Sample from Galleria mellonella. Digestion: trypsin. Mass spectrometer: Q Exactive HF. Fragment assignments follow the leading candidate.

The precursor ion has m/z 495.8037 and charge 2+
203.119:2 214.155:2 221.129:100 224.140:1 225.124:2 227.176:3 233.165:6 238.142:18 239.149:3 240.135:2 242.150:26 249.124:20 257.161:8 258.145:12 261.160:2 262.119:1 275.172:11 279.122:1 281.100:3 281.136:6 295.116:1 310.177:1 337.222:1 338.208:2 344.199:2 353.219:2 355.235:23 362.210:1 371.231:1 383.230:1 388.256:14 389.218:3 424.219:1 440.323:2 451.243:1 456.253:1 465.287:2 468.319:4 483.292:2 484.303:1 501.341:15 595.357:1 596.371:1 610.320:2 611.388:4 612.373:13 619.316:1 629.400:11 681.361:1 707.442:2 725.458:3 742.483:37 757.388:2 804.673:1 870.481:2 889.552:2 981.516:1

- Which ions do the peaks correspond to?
  214.16  internal-LQ-CO
221.13  a2
227.18  internal-LL
233.17  internal-FL-CO
242.15  internal-LQ
249.12  b2
257.16  y2-H2O
258.15  y2-NH3
261.16  internal-FL
275.17  y2
344.20  b3-H2O
355.24  internal-LQL
362.21  b3
371.23  y3-NH3
388.26  y3
389.22  internal-FLQ
468.32  internal-LQLL
483.29  internal-QLLQ
501.34  y4
612.37  y5-NH3
629.40  y5
725.46  y6-NH3
742.48  y6
889.55  y7

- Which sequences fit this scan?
  TFLQLLQK - 0.99

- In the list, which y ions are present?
  y2, y3, y4, y5, y6 and y7.

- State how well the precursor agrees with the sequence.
  theoretical_mz=495.8028; error=+1.9 ppm.